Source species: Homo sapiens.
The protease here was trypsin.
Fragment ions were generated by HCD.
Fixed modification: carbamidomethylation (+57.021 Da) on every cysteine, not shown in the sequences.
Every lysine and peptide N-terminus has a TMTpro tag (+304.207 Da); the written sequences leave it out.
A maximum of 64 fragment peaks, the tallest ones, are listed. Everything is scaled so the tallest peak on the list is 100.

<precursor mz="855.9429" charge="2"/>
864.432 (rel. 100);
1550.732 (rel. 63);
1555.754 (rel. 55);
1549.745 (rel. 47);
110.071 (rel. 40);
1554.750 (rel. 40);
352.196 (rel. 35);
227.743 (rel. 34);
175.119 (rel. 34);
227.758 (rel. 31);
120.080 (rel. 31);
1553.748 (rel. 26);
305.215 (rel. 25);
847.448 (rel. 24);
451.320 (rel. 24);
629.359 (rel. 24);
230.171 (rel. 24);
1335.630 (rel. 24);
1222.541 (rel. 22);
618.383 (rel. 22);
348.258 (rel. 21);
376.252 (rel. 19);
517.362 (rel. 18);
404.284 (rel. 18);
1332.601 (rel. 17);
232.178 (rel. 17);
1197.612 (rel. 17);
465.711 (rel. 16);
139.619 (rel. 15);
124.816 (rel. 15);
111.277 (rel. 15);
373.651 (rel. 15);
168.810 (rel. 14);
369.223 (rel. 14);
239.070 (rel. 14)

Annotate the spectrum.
{"175.119": "y1 +R", "369.223": "y3 +PP", "864.432": "y7", "1222.541": "y10 +END", "1335.630": "y11 +L", "376.252": "b1 +A", "618.383": "b3 +LE", "847.448": "b5 +ND", "352.196": "y3-NH3", "348.258": "a1", "120.080": "F immonium", "305.215": "intact tag"}

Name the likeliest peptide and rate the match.
ALENDFFNSPPR
Conf.: high

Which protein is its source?
Putative RRN3-like protein RRN3P2 (RRN3P2, A6NIE6), residues 36 to 47; it is shared, with other genes numbering 1.

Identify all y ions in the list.
y1, y3, y7, y10 and y11.